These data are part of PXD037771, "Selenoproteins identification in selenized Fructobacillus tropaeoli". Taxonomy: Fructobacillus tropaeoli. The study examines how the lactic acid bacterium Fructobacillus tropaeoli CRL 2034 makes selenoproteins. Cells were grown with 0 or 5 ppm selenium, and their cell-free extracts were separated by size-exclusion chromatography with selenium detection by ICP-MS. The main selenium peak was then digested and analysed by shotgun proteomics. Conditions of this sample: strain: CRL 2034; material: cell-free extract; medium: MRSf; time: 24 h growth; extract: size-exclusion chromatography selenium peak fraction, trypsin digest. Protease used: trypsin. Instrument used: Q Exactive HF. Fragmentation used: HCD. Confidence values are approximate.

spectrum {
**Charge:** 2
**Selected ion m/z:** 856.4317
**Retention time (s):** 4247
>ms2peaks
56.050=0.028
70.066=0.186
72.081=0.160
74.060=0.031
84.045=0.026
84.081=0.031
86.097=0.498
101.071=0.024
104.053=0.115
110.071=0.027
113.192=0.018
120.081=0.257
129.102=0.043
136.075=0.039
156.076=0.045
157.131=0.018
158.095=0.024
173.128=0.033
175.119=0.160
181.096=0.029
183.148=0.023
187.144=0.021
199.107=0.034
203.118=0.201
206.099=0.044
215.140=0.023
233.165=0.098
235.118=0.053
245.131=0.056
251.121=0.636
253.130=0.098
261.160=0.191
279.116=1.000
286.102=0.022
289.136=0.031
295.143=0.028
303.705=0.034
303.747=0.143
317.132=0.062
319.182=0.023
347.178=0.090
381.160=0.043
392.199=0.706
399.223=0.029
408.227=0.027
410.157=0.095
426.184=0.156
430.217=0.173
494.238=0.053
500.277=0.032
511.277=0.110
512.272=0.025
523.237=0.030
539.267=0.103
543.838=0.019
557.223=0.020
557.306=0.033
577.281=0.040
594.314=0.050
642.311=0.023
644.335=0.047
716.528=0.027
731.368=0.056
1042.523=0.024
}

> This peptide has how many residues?
15 residues.

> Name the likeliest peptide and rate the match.
FMLFMPTLSSGPIDR
Reliability: confident

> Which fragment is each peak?
y1	175.119
y4	500.277
y5	557.306
y6	644.335
y7	731.368
b2	279.116
b3	392.199
b4	539.267
y1-17	158.095
a2	251.121
internal-PT-18	181.096
internal-TL-28	187.144
internal-PT	199.107
internal-TL	215.140
internal-LF-28	233.165
internal-ML	245.131
internal-LF	261.160
internal-PTLS	399.223
internal-MLFM	523.237
imm. P	70.066
imm. T	74.060
imm. L/I	86.097
imm. M	104.053
imm. F	120.081

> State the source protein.
Teichoic acid D-alanyltransferase (R53137_KAKDMLNK_00775, A0ABM9MU38), residues 152 to 166; it is shared, with other genes numbering 1.